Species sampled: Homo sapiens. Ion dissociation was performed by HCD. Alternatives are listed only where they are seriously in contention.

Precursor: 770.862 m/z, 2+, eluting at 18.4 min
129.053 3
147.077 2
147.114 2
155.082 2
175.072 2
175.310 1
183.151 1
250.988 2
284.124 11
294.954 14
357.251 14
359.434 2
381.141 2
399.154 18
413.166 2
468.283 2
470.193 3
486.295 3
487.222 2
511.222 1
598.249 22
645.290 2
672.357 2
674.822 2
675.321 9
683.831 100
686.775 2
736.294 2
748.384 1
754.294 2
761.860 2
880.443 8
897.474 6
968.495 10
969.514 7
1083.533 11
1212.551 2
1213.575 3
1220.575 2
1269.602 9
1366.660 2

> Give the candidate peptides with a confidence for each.
1. SSPGEDAQPGEEPIK (prob. 99%)

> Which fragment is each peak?
  147.114 y1
  357.251 y3
  486.295 y4
  672.357 y6
  897.474 y8
  1083.533 y10
  1269.602 y12
  1366.660 y13
  683.831 y13²⁺
  175.072 b2
  468.283 y4-H2O
  880.443 y8-NH3
  674.822 y13-H2O²⁺
  675.321 y13-NH3²⁺
  754.294 b8-H2O
  147.077 a2
  761.860 precursor-H2O²⁺
  155.082 PG internal
  284.124 PGE internal
  399.154 PGED internal
  413.166 PGEE internal
  470.193 PGEDA internal
  598.249 PGEDAQ internal

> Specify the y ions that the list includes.
y1, y3, y4, y6, y8, y10, y12 and y13.